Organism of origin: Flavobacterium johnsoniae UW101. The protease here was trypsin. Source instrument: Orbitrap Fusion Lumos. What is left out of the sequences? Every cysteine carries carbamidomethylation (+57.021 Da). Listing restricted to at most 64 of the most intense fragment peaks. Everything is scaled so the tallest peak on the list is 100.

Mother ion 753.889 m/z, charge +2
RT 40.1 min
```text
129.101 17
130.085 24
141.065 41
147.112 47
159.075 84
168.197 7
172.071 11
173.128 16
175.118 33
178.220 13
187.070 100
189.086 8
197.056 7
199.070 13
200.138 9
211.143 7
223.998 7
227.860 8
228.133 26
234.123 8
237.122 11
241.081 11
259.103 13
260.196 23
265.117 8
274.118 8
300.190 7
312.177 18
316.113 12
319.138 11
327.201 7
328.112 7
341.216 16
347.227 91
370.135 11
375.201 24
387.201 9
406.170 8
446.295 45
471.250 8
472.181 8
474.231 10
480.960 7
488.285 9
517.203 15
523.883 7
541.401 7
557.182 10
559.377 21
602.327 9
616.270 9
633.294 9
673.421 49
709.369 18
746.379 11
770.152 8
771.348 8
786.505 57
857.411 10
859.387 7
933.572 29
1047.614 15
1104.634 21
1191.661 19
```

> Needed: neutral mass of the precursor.
Computed: 1505.763 Da. Method: (m/z − 1.00728) × 2.

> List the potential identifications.
GEESGNFLNLVSIK (prob. 99%)

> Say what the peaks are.
129.101 y1-H2O | 130.085 y1-NH3 | 147.112 y1 | 159.075 a2 | 172.071 internal GN | 187.070 b2 | 200.138 internal LN-CO | 228.133 internal LN | 259.103 internal SGN | 260.196 y2 | 300.190 internal LVS | 316.113 b3 | 319.138 internal GNF | 327.201 internal NLV | 341.216 internal LNL | 347.227 y3 | 375.201 internal NFL | 406.170 internal SGNF | 446.295 y4 | 488.285 internal FLNL | 557.182 b6-NH3 | 559.377 y5 | 673.421 y6 | 786.505 y7 | 933.572 y8 | 1047.614 y9 | 1104.634 y10 | 1191.661 y11

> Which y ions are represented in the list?
y1, y2, y3, y4, y5, y6, y7, y8, y9, y10 and y11.

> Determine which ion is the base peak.
You are looking at b2 at m/z 187.070, which corresponds to the first 2 residues (GE), charge 1+.

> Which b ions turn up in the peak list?
b2 and b3.